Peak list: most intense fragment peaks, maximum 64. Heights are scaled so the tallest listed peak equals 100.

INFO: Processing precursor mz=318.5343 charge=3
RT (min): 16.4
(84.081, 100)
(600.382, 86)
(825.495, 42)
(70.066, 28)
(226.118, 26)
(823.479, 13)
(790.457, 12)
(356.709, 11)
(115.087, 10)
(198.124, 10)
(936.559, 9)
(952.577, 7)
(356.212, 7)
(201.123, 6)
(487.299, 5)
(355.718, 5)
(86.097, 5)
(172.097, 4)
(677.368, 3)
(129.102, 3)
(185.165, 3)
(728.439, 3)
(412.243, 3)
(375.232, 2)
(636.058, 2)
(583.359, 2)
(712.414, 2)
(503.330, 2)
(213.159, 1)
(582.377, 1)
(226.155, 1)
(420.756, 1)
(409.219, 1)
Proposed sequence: KPQPKRSL
How sure: high
Lower-ranked matches: none close
Modifications: none
Formula: C42H76N14O11
Intensity explained: 78%
Source protein: Proliferation marker protein Ki-67 (MKI67, P46013)
Species: Homo sapiens
Observed mass: 952.581 Da
Interpreted peaks:
(84.081, 100) imm(K-NH3)
(600.382, 86) y5+
(825.495, 42) y7+
(70.066, 28) imm(P)
(226.118, 26) internal-PQ
(823.479, 13) unknown
(790.457, 12) unknown
(356.709, 11) unknown
(115.087, 10) unknown
(198.124, 10) internal-PQ-CO
(936.559, 9) unknown
(952.577, 7) unknown
(356.212, 7) y6-NH3++
(201.123, 6) y2-H2O+
(487.299, 5) unknown
(355.718, 5) y6-H2O++
(86.097, 5) imm(L/I)
(172.097, 4) unknown
(677.368, 3) unknown
(129.102, 3) unknown
(185.165, 3) unknown
(728.439, 3) y6+
(412.243, 3) unknown
(375.232, 2) y3+
(636.058, 2) unknown
(583.359, 2) y5-NH3+
(712.414, 2) unknown
(503.330, 2) y4+
(213.159, 1) unknown
(582.377, 1) y5-H2O+
(226.155, 1) b2+
(420.756, 1) unknown
(409.219, 1) unknown

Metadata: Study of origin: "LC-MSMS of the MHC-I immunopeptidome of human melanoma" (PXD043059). The sample was prepared from Homo sapiens. Conditions of this sample: extract: MHC class I immunoprecipitated peptides. Undigested sample; no protease applied. The peptides were measured on orbitrap.